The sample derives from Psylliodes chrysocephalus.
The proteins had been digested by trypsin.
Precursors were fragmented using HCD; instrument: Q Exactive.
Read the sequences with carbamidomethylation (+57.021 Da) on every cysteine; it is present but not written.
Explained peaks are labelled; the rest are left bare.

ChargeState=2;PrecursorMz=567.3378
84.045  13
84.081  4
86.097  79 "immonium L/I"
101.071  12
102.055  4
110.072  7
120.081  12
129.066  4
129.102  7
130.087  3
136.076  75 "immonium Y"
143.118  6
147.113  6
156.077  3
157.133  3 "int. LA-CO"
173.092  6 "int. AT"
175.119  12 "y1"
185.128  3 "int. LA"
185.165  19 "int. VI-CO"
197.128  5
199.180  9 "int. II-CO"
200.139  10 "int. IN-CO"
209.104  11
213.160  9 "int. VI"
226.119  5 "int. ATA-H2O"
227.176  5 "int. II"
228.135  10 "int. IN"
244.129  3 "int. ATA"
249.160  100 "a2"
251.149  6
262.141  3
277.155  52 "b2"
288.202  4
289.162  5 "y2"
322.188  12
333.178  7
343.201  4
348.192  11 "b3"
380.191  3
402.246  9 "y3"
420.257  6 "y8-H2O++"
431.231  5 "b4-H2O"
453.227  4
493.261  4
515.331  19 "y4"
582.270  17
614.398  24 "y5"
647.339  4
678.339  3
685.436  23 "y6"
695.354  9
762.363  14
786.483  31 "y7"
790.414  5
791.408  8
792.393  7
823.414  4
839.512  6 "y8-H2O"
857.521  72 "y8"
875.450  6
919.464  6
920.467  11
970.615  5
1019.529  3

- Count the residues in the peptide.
  It contains 10 residues.

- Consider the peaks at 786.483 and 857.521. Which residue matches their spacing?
  The gap equals 71.038 and corresponds to alanine (A), which has a residue mass of 71.037.

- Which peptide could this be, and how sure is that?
  YLATAVIINR
Conf.: 0.99

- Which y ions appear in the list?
  y1, y2, y3, y4, y5, y6, y7 and y8.

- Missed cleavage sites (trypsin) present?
  None.

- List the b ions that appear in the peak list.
  b2 and b3.